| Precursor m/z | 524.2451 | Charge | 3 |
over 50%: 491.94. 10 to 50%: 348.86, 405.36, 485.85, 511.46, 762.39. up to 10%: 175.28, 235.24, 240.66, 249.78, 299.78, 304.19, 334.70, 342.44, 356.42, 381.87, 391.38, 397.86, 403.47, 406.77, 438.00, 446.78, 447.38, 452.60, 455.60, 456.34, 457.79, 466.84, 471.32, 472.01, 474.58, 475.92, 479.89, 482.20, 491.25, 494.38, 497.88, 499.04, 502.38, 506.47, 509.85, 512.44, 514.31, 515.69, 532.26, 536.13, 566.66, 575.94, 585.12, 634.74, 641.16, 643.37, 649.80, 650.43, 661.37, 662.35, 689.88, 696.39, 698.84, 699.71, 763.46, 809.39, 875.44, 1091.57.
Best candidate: RRS[Phospho]SELTEEVER
Chance of being right: 0.80
Next best: RRSS[Phospho]ELTEEVER, 0.15
The doubt is over which residue is modified.
Peak assignments under the best match:
  175.28 y1+
  235.24 b4-H3PO4++
  299.78 b5-H3PO4++
  348.86 b5++
  356.42 b6-H3PO4++
  405.36 b6++
  446.78 b7-H2O++
  471.32 b8-H3PO4++
  491.94 precursor-H3PO4+++
  511.46 b8-H2O++
  532.26 y4+
  536.13 b9-H3PO4++
  585.12 b9++ or b10-H3PO4++
  649.80 b11-H3PO4++
  661.37 y5+
  662.35 y5+ 13C
  762.39 y6+
  763.46 y6+ 13C
  809.39 b6+
  875.44 y7+
  1091.57 y9+

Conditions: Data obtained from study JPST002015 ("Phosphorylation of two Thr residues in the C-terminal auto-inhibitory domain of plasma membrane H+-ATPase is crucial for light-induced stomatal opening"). Species sampled: Arabidopsis thaliana. Guard cell protoplasts stopped with TCA; urea lysis, reduction/alkylation, Lys-C/trypsin digestion, phosphopeptide enrichment by HAMMOC (lactic acid-modified titania); nanoLC-MS/MS on C18, LTQ-Orbitrap, DDA top-10. The protease used was trypsin. These spectra were measured on LTQ Orbitrap. Fragments were measured at unit resolution, so match them within 0.5 m/z.